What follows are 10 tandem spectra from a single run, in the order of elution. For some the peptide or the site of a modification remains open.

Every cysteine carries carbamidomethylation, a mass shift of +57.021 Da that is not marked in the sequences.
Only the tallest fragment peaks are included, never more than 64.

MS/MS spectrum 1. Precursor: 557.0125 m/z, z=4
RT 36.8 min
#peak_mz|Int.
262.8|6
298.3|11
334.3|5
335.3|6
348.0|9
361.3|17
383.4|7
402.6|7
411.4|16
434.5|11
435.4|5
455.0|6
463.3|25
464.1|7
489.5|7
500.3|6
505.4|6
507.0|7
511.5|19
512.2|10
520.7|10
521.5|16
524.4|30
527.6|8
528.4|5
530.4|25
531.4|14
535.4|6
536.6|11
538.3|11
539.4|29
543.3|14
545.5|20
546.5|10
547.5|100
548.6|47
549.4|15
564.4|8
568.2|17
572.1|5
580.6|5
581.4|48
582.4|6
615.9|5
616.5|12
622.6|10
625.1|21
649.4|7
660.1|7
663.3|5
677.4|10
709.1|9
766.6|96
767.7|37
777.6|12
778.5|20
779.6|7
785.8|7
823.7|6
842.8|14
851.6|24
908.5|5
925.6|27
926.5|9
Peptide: RPWPQHQCSAPADLGYEGR
Confidence: 90%
Bond coverage: 6 of 18 | Stretches of unproven order: R1-A10, P11-A12, E17-R19
Interpreted peaks:
mz,ion
766.6,b(13)(2+)
581.4,y(5)
524.4,y(4)
851.6,b(15)(2+)
625.1,b(10)(2+)
511.5,b(13)(3+)
361.3,y(3)
568.2,y(11)(2+) or b(15)(3+)
677.4,y(6)-NH3
622.6,b(16)(3+)
348.0,y(6)(2+)
709.1,b(12)(2+)
489.5,y(9)(2+)
582.4,y(5) iso1
262.8,y(4)(2+)

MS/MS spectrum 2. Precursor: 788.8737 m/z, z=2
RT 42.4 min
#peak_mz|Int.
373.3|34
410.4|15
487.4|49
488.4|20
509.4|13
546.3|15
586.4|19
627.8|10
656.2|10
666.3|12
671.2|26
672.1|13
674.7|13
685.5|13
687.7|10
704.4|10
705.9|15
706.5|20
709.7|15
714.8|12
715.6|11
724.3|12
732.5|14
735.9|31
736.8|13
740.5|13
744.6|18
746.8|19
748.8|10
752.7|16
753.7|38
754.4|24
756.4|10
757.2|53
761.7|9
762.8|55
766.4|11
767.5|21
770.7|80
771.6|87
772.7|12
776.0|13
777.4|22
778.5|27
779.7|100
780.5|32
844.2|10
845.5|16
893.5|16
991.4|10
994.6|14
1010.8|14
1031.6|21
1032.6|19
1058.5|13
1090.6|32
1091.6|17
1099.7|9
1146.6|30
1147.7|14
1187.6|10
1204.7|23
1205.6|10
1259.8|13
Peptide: IGM[Oxidation]IDGECVVNPTR
Confidence: 99%
Bond coverage: 8 of 13 | Stretches of unproven order: I1-M3, G6-E7, P12-R14
Interpreted peaks:
mz,ion
779.7,precursor-H2O(2+)
487.4,y(4)
373.3,y(3)
1090.6,b(10)
1146.6,y(10)
1204.7,b(11)
1031.6,y(9)
488.4,y(4) iso1
586.4,y(5)
1091.6,b(10) iso1
845.5,y(7)
546.3,b(5)
1147.7,y(10) iso1
732.5,b(7) or y(13)(2+)
1259.8,y(11)
685.5,y(6)
1205.6,b(11) iso1
1187.6,b(11)-NH3

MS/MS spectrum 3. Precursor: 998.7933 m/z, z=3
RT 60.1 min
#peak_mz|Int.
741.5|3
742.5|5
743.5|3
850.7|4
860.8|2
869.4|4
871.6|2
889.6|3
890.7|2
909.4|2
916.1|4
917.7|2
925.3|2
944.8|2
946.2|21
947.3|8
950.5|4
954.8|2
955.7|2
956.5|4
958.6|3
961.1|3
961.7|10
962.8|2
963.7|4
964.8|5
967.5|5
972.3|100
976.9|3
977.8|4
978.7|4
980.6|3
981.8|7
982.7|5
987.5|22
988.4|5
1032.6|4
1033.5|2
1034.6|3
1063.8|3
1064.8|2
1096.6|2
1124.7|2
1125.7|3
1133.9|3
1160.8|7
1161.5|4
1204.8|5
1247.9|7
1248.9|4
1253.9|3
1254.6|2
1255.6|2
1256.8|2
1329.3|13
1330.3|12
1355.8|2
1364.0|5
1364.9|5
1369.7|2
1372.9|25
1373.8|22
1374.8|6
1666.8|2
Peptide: LHSYSSPTFCDHCGSLLYGLVHQGMK
Confidence: 90%
Bond coverage: 3 of 25 | Stretches of unproven order: L1-H2, Y4-L17, Y18-K26
Interpreted peaks:
mz,ion
1372.9,y(24)(2+)
1329.3,y(23)(2+)
1032.6,y(9)
1033.5,y(9) iso1

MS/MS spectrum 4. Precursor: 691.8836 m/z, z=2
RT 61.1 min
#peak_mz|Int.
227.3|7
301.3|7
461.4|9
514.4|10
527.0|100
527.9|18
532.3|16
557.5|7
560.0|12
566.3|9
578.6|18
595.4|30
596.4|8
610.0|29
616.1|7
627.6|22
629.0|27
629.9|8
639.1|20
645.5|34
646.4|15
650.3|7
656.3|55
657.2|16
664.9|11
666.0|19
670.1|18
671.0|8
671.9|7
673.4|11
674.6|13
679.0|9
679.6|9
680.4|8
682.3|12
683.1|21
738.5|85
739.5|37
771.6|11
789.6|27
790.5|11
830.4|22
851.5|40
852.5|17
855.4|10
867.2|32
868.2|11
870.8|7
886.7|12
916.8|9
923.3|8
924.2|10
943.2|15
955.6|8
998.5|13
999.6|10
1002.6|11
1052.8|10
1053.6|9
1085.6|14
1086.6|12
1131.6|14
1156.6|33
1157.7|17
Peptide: LLASFIPTTYEK
Confidence: 90%
Bond coverage: 5 of 11 | Stretches of unproven order: P7-K12
Interpreted peaks:
mz,ion
738.5,y(6)
851.5,y(7)
739.5,y(6) iso1
645.5,b(6)
1156.6,y(10)
683.1,precursor-H2O(2+)
1157.7,y(10) iso1
852.5,y(7) iso1
532.3,b(5)
646.4,b(6) iso1
1085.6,y(9)
998.5,y(8)
1086.6,y(9) iso1
999.6,y(8) iso1
514.4,b(5)-H2O
227.3,b(2)

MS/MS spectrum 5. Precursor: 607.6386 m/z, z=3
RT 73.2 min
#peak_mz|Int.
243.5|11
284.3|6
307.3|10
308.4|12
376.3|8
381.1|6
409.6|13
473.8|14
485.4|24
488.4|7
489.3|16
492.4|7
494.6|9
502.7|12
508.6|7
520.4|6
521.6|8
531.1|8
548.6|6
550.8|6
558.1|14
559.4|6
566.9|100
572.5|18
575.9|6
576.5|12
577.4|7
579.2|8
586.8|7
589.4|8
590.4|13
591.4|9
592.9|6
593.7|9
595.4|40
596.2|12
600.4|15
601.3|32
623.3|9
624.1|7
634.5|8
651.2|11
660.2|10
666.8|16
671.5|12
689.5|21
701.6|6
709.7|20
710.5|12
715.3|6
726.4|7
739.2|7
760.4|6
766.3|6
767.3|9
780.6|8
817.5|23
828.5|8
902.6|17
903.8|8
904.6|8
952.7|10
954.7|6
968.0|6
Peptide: YVLLSIWEGCDPVNR
Confidence: 99%
Bond coverage: 10 of 14 | Stretches of unproven order: Y1-L3, P12-V13, N14-R15
Interpreted peaks:
mz,ion
566.9,y(9)(2+)
485.4,y(4)
817.5,y(7)
689.5,b(6)
666.8,y(11)(2+)
489.3,b(4)
600.4,y(5)
473.8,y(8)(2+)
409.6,y(7)(2+)
671.5,b(6)-H2O
576.5,b(5)
767.3,b(13)(2+)
623.3,y(10)(2+)
376.3,b(3)
760.4,y(6)

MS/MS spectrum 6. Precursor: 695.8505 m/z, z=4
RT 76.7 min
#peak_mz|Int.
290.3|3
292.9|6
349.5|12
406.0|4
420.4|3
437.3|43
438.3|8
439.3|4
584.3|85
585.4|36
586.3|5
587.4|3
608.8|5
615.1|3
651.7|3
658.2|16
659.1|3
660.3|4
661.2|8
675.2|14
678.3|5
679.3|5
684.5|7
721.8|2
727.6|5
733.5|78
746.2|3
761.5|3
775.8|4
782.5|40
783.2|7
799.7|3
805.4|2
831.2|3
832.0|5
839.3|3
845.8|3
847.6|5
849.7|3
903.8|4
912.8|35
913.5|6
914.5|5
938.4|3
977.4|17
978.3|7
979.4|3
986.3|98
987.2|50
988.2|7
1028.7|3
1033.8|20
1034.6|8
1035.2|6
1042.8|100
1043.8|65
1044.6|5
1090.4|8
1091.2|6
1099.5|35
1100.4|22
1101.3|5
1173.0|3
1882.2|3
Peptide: ELTEEEKQQILHSEEFLIFFDR
Confidence: 99%
Bond coverage: 7 of 21 | Stretches of unproven order: E1-I10, L11-E15, D21-R22
Interpreted peaks:
mz,ion
1042.8,b(17)(2+)
986.3,b(16)(2+)
584.3,y(4)
733.5,b(18)(3+)
437.3,y(3)
782.5,b(19)(3+)
585.4,y(4) iso1
1099.5,b(18)(2+)
912.8,b(15)(2+)
1033.8,b(17)-H2O(2+)
977.4,b(16)-H2O(2+) or b(16)-NH3(2+)
349.5,y(5)(2+)
1090.4,y(17)(2+) or b(18)-H2O(2+)
438.3,y(3) iso1
406.0,y(6)(2+)
615.1,b(10)(2+)
290.3,y(2)

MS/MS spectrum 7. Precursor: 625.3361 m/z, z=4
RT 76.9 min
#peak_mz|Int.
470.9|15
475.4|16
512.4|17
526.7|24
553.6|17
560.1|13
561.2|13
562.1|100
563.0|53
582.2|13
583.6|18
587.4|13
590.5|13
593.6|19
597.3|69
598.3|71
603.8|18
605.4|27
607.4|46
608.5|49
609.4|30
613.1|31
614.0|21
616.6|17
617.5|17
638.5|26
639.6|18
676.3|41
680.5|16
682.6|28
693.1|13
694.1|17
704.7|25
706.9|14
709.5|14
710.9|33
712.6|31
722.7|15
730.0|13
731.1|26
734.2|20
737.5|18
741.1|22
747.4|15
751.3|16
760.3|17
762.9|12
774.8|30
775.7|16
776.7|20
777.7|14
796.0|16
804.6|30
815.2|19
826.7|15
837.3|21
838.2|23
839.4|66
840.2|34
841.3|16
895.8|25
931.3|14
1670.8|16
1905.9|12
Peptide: unknown

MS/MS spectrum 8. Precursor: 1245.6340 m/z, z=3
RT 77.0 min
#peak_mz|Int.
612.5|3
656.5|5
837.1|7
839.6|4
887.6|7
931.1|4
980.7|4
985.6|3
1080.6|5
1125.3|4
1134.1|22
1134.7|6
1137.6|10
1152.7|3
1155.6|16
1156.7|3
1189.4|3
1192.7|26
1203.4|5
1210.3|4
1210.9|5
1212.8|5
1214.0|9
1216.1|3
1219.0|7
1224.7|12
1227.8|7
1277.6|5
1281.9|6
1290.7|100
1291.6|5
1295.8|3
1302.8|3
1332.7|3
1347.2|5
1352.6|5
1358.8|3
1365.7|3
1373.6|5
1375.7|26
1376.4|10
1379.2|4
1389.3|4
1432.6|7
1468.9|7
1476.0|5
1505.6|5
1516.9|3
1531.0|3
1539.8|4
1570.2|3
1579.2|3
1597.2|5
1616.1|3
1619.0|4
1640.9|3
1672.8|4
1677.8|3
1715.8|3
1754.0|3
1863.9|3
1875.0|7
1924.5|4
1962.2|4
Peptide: ETEALLQSIGISPEPPLVSTPSDAGSQDSGDLGPLTR
Confidence: 90%
Bond coverage: 14 of 36 | Stretches of unproven order: E1-L6, S8-I9, S12-E14, P15-L17, S22-D23, G25-D31, L32-R37
Interpreted peaks:
mz,ion
1290.7,y(26)(2+)
1375.7,y(28)(2+)
1134.1,y(23)(2+)
1155.6,b(11)
1224.7,b(12)-H2O
1137.6,b(11)-H2O
837.1,y(17)(2+)
1875.0,b(18)
1468.9,b(14)
887.6,y(18)(2+)
1080.6,b(21)(2+)
656.5,y(6)
1373.6,y(14)
1476.0,y(30)(2+)
1347.2,y(27)(2+)
1539.8,y(31)(2+)
980.7,y(20)(2+)
1672.8,y(17)
931.1,y(19)(2+)
1962.2,b(19)
985.6,b(9)
1156.7,b(11) iso1
1302.8,y(13)

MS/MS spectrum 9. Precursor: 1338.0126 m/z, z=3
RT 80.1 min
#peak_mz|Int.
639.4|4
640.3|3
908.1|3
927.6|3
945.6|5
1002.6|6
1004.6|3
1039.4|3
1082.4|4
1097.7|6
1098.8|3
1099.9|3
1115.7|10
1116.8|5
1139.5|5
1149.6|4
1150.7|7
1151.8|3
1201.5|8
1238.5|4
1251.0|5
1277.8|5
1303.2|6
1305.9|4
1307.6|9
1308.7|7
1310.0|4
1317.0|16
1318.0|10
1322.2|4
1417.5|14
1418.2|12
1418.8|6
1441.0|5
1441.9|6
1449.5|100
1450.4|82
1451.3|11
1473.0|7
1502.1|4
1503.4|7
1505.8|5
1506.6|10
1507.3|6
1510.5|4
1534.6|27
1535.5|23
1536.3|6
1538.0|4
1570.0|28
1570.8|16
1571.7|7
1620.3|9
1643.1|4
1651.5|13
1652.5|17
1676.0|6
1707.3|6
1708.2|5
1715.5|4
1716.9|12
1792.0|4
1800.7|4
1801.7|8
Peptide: SLVIGLQYAGIPSVNSLHSVYNFCDKPWVFAQM[Oxidation]VR
Confidence: 90%
Bond coverage: 10 of 34 | Stretches of unproven order: S1-L6, P12-V14, N15-L17, H18-D25, P27-R35
Interpreted peaks:
mz,ion
1449.5,y(24)(2+)
1570.0,y(27)(2+)
1534.6,y(26)(2+) or y(12)-H2O
1651.5,y(28)(2+)
1115.7,b(11)
1307.6,y(21)(2+)
1150.7,y(18)(2+)
1002.6,b(10)
1097.7,b(11)-H2O
1277.8,y(10)
945.6,b(9)
1505.8,y(25)(2+)
1116.8,b(11) iso1
1715.5,y(29)(2+)
1149.6,y(9)
639.4,y(10)(2+)
1098.8,b(11)-H2O iso1

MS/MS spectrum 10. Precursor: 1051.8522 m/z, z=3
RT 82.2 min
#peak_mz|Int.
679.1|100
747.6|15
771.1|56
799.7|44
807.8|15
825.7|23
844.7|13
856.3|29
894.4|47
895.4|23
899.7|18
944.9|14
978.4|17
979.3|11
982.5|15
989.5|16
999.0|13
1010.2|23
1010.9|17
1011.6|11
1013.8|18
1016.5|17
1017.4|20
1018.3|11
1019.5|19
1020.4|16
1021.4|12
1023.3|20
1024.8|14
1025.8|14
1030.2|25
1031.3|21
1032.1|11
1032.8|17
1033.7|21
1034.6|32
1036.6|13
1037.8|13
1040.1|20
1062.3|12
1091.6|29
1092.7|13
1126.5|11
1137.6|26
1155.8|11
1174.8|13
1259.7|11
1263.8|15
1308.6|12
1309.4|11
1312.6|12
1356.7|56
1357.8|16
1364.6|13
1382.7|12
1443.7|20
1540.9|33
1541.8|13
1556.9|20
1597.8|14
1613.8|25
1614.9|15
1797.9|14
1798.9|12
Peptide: GRLEEELSSLEAELGPSPPAPDVLEFTDR
Confidence: 90%
Bond coverage: 7 of 28 | Stretches of unproven order: G1-L14, P16-S17, P19-A20, P21-E25, T27-R29
Interpreted peaks:
mz,ion
679.1,y(12)(2+)
771.1,y(14)(2+)
1356.7,y(12)
799.7,y(15)(2+)
1540.9,y(14)
856.3,y(16)(2+) or b(16)(2+)
1091.6,y(9)
1613.8,b(15)
1443.7,y(13) or b(13)
1556.9,b(14)
899.7,b(17)(2+)
1357.8,y(12) iso1
807.8,b(15)(2+)
1614.9,b(15) iso1
1797.9,b(17)
1597.8,y(15)
1541.8,y(14) iso1
1092.7,y(9) iso1
1308.6,b(25)(2+)
1382.7,b(26)(2+)
1798.9,b(17) iso1
1259.7,y(11)

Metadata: Sample from Mus musculus. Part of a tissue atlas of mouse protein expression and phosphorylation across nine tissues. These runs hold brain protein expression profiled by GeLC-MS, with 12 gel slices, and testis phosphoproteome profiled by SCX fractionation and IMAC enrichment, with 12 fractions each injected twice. Protease used: trypsin. Recorded with CID fragmentation (instrument: LTQ Orbitrap). Fragment tolerance: 0.5 m/z.